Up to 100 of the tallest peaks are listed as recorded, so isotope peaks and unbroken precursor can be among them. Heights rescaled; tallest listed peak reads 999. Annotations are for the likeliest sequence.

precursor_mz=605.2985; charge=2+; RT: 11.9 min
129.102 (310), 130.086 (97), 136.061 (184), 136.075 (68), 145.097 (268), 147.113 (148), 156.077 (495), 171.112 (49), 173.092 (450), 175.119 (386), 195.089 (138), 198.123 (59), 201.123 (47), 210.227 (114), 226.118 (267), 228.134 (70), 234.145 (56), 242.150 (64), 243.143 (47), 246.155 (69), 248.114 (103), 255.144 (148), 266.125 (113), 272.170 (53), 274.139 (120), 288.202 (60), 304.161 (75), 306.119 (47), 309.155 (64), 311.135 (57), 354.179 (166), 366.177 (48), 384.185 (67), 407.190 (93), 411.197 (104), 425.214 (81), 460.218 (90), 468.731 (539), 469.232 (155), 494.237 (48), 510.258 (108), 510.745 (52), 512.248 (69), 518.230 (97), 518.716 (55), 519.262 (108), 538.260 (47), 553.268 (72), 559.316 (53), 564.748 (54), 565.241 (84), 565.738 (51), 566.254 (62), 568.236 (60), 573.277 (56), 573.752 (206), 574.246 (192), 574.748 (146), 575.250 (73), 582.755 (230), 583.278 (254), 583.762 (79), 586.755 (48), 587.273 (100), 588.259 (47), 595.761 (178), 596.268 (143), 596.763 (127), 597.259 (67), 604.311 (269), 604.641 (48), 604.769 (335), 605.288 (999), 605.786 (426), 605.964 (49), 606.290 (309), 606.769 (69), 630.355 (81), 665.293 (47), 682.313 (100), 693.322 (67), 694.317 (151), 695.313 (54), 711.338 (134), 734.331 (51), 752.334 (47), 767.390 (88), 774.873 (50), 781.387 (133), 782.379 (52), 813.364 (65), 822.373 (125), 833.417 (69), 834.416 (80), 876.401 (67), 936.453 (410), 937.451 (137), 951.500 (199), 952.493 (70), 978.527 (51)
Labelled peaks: 468.731 -> y8(2+), 156.077 -> y1, 173.092 -> b2, 936.453 -> y8, 145.097 -> a2, 583.278 -> y5, 354.179 -> int PQQ, 469.232 -> y8(2+) 13C, 694.317 -> y6-NH3, 255.144 -> y2, 937.451 -> y8 13C, 711.338 -> y6, 822.373 -> y7-NH3, 274.139 -> b3, 510.258 -> y9-H2O(2+), 519.262 -> y9(2+), 411.197 -> y7-H2O(2+), 682.313 -> int PQQAQE, 460.218 -> y8-NH3(2+), 425.214 -> int PQQA, 553.268 -> int PQQAQ, 512.248 -> y4, 384.185 -> y3, 693.322 -> y6-H2O, 566.254 -> y5-NH3, 510.745 -> y9-NH3(2+), 366.177 -> y3-H2O, 494.237 -> y4-H2O
Best match: TATPQQAQEVH, secure, 99%
Molecular formula: C50H80N16O19
Calculated mass: 1208.5786 Da
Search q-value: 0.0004
From protein: Triosephosphate isomerase (TPI1, P60174)
Location: 176-186
Organism: Homo sapiens
Stretches of unproven order: T1-A2, P4-Q5

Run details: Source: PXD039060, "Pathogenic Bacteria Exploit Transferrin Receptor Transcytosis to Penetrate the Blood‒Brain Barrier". The sample under study is from Homo sapiens. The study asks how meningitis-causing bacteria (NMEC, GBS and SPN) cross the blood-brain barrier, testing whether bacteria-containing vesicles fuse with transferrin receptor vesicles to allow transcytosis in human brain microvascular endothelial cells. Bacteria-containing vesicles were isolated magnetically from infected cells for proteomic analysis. Experimental condition: strain: HBMEC (human brain microvascular endothelial cells). Enzyme used for proteolysis: trypsin. The peptide ions were fragmented by HCD; the mass spectrometer was Q Exactive HF.